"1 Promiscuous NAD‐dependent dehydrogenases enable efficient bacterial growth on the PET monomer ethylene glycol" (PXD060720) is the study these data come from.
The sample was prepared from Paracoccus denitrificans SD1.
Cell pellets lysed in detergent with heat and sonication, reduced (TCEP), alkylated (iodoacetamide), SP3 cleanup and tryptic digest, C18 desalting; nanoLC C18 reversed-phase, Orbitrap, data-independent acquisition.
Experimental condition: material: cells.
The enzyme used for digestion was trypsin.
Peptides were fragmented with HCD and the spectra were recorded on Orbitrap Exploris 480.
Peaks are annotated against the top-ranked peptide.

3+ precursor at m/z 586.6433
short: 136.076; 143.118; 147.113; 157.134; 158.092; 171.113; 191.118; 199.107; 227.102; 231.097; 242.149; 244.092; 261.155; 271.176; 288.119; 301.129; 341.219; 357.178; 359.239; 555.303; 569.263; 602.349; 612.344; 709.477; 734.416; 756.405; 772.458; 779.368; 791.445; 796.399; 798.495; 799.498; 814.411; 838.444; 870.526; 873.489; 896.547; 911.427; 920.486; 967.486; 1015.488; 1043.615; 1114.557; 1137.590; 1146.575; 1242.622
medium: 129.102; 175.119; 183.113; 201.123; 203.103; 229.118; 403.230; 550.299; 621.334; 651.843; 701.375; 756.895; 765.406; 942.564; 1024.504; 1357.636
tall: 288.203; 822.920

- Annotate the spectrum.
  y1 +R 175.119; y2 +I 288.203; y3 +D 403.230; y4 +F 550.299; y5 +A 621.334; y6 +L 734.416; y7 +G 791.445; y8 +E 920.486; y10 +PE 1146.575; y11^2+ +R 651.843; y12^2+ +V 701.375; y13^2+ +Q 765.406; y14^2+ +D 822.920; b2 +LD 229.118; b3 +Q 357.178; b5 +VR 612.344; b7 +PE 838.444; b8 +E 967.486; b9 +G 1024.504; b10 +L 1137.590; y1-NH3 158.092; y2-NH3 271.176; y13-H2O^2+ 756.405; y13-NH3^2+ 756.895; y14-NH3^2+ 814.411; a2 201.123; int GL-CO 143.118; int GL 171.113; int PE-CO 199.107; int PE 227.102; int GLA 242.149; int DQ 244.092

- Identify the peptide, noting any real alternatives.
  LDQVRPEEGLAFDIR
Confidence: firm